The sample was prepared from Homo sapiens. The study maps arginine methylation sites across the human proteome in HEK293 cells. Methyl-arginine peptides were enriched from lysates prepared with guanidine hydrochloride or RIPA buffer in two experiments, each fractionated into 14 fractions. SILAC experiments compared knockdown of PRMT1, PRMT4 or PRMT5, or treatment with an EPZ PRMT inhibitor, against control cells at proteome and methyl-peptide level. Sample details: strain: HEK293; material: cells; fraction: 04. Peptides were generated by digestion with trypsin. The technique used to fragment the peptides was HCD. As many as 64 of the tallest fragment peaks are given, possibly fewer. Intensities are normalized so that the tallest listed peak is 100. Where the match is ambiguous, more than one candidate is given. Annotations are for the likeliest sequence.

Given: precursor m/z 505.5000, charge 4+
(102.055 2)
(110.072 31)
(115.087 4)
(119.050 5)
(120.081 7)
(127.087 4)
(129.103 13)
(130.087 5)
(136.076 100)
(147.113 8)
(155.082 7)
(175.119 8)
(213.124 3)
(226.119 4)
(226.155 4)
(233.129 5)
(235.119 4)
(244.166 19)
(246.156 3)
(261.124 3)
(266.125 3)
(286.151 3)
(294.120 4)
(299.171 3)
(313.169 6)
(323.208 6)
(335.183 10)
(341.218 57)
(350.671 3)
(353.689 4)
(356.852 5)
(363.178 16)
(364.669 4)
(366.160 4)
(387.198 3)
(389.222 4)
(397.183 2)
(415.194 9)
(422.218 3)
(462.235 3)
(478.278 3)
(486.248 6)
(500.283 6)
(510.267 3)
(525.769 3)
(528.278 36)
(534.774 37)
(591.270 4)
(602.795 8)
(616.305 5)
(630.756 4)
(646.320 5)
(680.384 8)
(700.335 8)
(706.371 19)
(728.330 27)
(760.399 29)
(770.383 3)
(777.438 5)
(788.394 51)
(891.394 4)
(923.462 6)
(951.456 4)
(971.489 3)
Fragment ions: 136.076 imm. Y, 341.218 y3, 788.394 b6, 534.774 y10++, 528.278 b4, 110.072 imm. H, 760.399 a6, 244.166 y2, 706.371 y6, 363.178 internal PGAH, 129.103 y1-H2O, 415.194 b3, 147.113 y1, 155.082 internal PG, 923.462 a7, 323.208 y3-H2O, 313.169 b5++, 500.283 a4, 486.248 y9++, 233.129 internal PY-CO, 356.852 y10+++, 130.087 y1-NH3, 616.305 y11++, 591.270 internal PGAHPM, 366.160 internal HPM, 226.155 y2-H2O, 226.119 internal PGA, 951.456 b7, 127.087 internal PG-CO, 353.689 y6++, 235.119 internal HP, 770.383 b6-H2O, 266.125 internal GAH, 478.278 y4, 422.218 y7++, 510.267 b4-H2O, 286.151 b2, 971.489 y9, 261.124 internal PY, 387.198 a3, 102.055 a1, 397.183 b3-H2O
Matches:
1. ERELPYYPGAHPMHPPK [0.90]
PTMs: none
Molecular formula: C93H135N25O24S
Theoretical neutral mass: 2017.9833 Da
Error: -6.1 ppm
Backbone bonds with an ion: 13 of 16
Protein: Partitioning defective 3 homolog B (PARD3B, Q8TEW8)
Location: 1107-1123
Taxon: Homo sapiens
Neutral mass: 2017.971 Da
Stretches of unproven order: E1-R2, G9-A10, P12-M13